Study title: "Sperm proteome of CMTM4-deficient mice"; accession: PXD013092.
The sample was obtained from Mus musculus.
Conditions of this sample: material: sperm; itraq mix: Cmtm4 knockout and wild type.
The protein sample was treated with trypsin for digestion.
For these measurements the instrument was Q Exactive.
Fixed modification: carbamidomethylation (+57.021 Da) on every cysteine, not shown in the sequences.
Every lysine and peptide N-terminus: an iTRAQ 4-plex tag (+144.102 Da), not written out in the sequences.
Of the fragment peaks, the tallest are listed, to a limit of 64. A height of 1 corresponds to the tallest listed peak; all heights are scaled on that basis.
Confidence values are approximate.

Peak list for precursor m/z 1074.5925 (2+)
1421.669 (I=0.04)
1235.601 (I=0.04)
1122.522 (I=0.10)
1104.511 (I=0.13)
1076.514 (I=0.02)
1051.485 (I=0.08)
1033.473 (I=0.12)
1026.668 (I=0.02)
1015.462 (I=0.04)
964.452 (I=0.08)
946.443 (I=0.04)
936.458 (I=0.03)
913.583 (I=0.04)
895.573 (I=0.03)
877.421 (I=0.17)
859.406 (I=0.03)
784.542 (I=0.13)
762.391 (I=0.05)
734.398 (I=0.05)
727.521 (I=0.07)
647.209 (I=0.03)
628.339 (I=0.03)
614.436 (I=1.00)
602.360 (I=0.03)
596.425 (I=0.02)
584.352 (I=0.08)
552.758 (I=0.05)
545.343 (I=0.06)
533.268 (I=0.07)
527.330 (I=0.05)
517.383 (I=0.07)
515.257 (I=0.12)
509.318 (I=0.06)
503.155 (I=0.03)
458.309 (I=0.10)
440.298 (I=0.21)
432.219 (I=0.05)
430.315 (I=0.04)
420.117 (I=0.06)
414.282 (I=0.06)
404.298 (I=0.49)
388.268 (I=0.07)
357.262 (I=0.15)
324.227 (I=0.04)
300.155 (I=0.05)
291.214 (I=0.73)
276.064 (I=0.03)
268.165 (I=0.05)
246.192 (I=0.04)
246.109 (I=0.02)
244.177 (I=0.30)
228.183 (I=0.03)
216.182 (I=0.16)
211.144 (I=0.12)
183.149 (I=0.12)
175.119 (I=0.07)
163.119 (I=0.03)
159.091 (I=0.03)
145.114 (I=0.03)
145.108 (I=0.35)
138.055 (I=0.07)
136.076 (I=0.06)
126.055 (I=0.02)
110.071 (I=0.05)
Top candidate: VLTSGCDSSALEGLPLIK (99%)
Molecular formula: C88[13C]6H162N22[15N]2O30S; Monoisotopic mass: 2147.1751 Da; Explained intensity: 84%; From protein: Copper homeostasis protein cutC homolog (Cutc, Q9D8X1); Protein positions: 168-185; Taxon: Mus musculus; Neutral mass: 2147.170 Da; Order taken from the database: none
What each peak is:
291.21	y1 +K
404.30	y2 +I
517.38	y3 +L
614.44	y4 +P
727.52	y5 +L
784.54	y6 +G
913.58	y7 +E
1026.67	y8 +L
244.18	b1 +V
357.26	b2 +L
458.31	b3 +T
545.34	b4 +S
602.36	b5 +G
762.39	b6 +C
877.42	b7 +D
964.45	b8 +S
1051.49	b9 +S
1122.52	b10 +A
1235.60	b11 +L
1421.67	b13 +EG
596.43	y4-H2O
895.57	y7-H2O
440.30	b3-H2O
527.33	b4-H2O
584.35	b5-H2O
859.41	b7-H2O
946.44	b8-H2O
1033.47	b9-H2O
1104.51	b10-H2O
216.18	a1
430.32	a3
734.40	a6
936.46	a8
183.15	internal-LP-CO
211.14	internal-LP
246.11	internal-TSG
268.17	internal-GLP
276.06	internal-CD
300.16	internal-LEG
324.23	internal-LPL
420.12	internal-SGCD
145.11	intact tag